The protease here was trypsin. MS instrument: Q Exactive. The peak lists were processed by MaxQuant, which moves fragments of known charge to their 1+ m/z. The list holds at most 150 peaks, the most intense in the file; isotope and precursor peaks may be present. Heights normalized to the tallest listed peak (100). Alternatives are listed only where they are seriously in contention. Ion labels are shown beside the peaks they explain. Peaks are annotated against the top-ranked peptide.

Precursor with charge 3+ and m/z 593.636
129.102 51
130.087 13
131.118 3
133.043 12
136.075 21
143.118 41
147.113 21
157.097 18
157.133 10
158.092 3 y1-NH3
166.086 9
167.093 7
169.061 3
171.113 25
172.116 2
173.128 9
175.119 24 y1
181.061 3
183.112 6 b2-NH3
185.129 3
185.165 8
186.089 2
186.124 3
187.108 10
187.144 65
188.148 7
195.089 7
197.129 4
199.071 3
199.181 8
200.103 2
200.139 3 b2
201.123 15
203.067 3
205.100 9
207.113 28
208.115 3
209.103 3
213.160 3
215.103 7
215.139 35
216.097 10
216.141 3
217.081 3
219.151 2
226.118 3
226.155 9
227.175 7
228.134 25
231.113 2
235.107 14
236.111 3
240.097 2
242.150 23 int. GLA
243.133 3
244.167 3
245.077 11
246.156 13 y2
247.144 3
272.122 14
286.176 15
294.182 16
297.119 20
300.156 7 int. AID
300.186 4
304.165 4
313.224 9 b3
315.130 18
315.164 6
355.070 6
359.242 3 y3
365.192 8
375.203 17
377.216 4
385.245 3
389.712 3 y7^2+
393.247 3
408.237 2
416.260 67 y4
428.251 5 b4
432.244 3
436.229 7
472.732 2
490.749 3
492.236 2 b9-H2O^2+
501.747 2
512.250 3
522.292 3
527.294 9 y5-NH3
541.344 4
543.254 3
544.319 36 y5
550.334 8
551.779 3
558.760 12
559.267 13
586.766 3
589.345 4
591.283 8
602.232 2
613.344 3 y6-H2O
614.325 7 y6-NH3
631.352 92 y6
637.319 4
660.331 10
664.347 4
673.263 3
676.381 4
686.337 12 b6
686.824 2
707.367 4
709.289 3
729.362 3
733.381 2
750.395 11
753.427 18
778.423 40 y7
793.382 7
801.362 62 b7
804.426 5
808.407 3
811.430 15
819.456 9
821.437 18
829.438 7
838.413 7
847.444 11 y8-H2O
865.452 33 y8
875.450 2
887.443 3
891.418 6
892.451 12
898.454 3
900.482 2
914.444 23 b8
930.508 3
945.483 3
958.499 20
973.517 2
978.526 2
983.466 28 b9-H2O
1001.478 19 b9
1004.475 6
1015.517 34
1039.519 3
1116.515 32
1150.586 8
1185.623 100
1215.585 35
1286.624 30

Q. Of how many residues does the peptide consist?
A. Length: 16 residues.

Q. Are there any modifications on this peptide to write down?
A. None.

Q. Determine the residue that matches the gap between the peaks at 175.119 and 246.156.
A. It works out to 71.037, which fits alanine (A) (residue mass 71.037).

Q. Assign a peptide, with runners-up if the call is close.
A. KAIDEEDLSFSQGLAR - 99%